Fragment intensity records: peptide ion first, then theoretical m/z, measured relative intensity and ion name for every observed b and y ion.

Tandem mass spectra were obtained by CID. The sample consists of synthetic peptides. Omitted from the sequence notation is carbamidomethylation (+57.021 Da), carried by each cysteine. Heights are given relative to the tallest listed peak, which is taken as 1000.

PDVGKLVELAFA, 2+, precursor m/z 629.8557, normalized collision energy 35
[213.087,70] [b2]
[237.123,220] [y2]
[308.160,50] [y3]
[312.155,30] [b3]
[369.177,40] [b4]
[421.245,50] [y4]
[445.771,20] [y8++]
[474.282,20] [y9++]
[476.279,50] [b9++]
[497.272,140] [b5]
[511.798,310] [b10++]
[523.816,30] [y10++]
[550.287,350] [y5]
[581.329,20] [y11++]
[585.332,1000] [b11++]
[610.356,130] [b6]
[649.356,30] [y6]
[709.424,270] [b7]
[762.440,30] [y7]
[838.467,200] [b8]
[890.535,20] [y8]
[947.556,70] [y9]
[951.551,230] [b9]
[1022.588,730] [b10]
[1046.625,110] [y10]
[1161.651,10] [y11]

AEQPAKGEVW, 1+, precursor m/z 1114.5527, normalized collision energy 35
[329.146,22] [b3]
[426.198,22] [b4]
[497.235,76] [b5]
[618.325,261] [y5]
[625.330,65] [b6]
[682.352,130] [b7]
[689.362,43] [y6]
[786.414,826] [y7]
[811.394,478] [b8]
[910.463,1000] [b9]
[914.473,87] [y8]
[1043.516,11] [y9]

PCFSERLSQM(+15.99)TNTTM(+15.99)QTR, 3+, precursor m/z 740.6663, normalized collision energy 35
[258.091,91] [b2]
[404.225,23] [y3]
[405.159,45] [b3]
[445.713,23] [b7++]
[489.229,23] [b8++]
[551.261,68] [y4]
[553.258,91] [b9++]
[558.245,45] [y9++]
[621.234,45] [b5]
[622.274,45] [y10++]
[626.776,68] [b10++]
[652.308,159] [y5]
[665.790,91] [y11++]
[677.300,136] [b11++]
[722.332,477] [y12++]
[734.321,23] [b12++]
[753.356,114] [y6]
[777.335,45] [b6]
[784.845,45] [b13++]
[800.383,91] [y13++]
[835.369,45] [b14++]
[864.904,68] [y14++]
[867.399,159] [y7]
[890.419,68] [b7]
[908.887,341] [b15++]
[968.447,114] [y8]
[972.916,205] [b16++]
[977.451,45] [b8]
[981.954,1000] [y16++]
[1023.440,45] [b17++]
[1061.969,318] [y17++]
[1105.510,68] [b9]
[1115.482,23] [y9]

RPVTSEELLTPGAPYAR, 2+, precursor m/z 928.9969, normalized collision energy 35
[454.277,43] [b4]
[506.272,174] [y4]
[541.309,43] [b5]
[577.309,87] [y5]
[634.331,87] [y6]
[640.846,43] [b12++]
[670.352,304] [b6]
[702.362,130] [y13++]
[731.383,565] [y7]
[799.394,522] [b7]
[806.422,87] [b15++]
[832.431,304] [y8]
[912.479,1000] [b8]
[945.515,130] [y9]
[1025.563,174] [b9]
[1058.599,609] [y10]
[1126.610,522] [b10]
[1187.642,304] [y11]
[1280.684,87] [b12]
[1316.684,130] [y12]
[1351.722,348] [b13]
[1403.717,87] [y13]
[1504.764,87] [y14]
[1603.833,87] [y15]
[1682.875,174] [b16]
[1700.885,304] [y16]

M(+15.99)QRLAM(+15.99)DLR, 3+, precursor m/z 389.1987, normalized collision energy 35
[216.605,10] [b3++]
[273.147,20] [b4++]
[276.101,60] [b2]
[288.203,290] [y2]
[308.665,60] [b5++]
[311.155,20] [y5++]
[367.697,1000] [y6++]
[382.183,70] [b6++]
[403.230,100] [y3]
[432.202,10] [b3]
[439.697,300] [b7++]
[445.747,100] [y7++]
[509.777,60] [y8++]
[545.286,20] [b4]
[550.265,90] [y4]
[616.324,20] [b5]
[621.302,30] [y5]

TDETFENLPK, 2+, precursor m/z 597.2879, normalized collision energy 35
[217.082,440] [b2]
[244.166,1000] [y2]
[346.124,340] [b3]
[357.250,220] [y3]
[447.172,350] [b4]
[471.293,430] [y4]
[489.251,280] [y8++]
[546.764,60] [y9++]
[723.283,130] [b6]
[747.404,980] [y6]
[837.326,90] [b7]
[848.451,930] [y7]
[950.410,840] [b8]
[977.494,1000] [y8]
[1047.463,50] [b9]
[1092.521,40] [y9]